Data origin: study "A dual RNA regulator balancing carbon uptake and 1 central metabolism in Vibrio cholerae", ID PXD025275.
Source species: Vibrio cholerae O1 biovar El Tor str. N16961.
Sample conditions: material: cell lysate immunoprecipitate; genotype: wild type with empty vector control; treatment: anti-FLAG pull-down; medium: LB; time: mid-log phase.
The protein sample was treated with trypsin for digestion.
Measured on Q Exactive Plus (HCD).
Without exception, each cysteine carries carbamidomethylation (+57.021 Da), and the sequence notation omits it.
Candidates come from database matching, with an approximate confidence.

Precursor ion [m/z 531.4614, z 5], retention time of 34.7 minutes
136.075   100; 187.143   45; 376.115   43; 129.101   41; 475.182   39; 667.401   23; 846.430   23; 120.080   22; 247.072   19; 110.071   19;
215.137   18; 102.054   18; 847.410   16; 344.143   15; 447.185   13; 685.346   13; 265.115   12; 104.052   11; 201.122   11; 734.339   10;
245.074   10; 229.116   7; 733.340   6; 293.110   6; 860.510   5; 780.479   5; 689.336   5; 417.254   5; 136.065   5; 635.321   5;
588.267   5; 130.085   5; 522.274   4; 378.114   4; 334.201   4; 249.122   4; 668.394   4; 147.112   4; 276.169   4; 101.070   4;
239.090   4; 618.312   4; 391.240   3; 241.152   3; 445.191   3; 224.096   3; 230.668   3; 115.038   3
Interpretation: MDEVIYEEFKGTGNMELHLNRK, good, 90%
Molecular formula: C115H181N31O37S2
Calculated mass: 2652.2676 Da
Precursor mass error: +1.1 ppm
Bond coverage: 9 of 21
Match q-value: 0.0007
Precursor neutral mass: 2652.271 Da
Ions assigned:
| m/z | ion |
|---|---|
| 102.054 | imm E |
| 104.052 | imm M |
| 110.071 | imm H |
| 120.080 | imm F |
| 129.101 | y1-H2O |
| 130.085 | y1-NH3 |
| 136.075 | imm Y |
| 147.112 | y1 |
| 201.122 | EV-CO internal |
| 229.116 | EV internal |
| 245.074 | DE internal |
| 247.072 | b2 |
| 265.115 | YE-CO internal |
| 276.169 | FK internal |
| 293.110 | YE internal |
| 334.201 | y5++ |
| 344.143 | DEV internal |
| 376.115 | b3 |
| 417.254 | y3 |
| 447.185 | a4 |
| 475.182 | b4 |
| 588.267 | b5 |
| 667.401 | y5 |
| 685.346 | y12++ |
| 689.336 | y17+++ |
| 780.479 | y6 |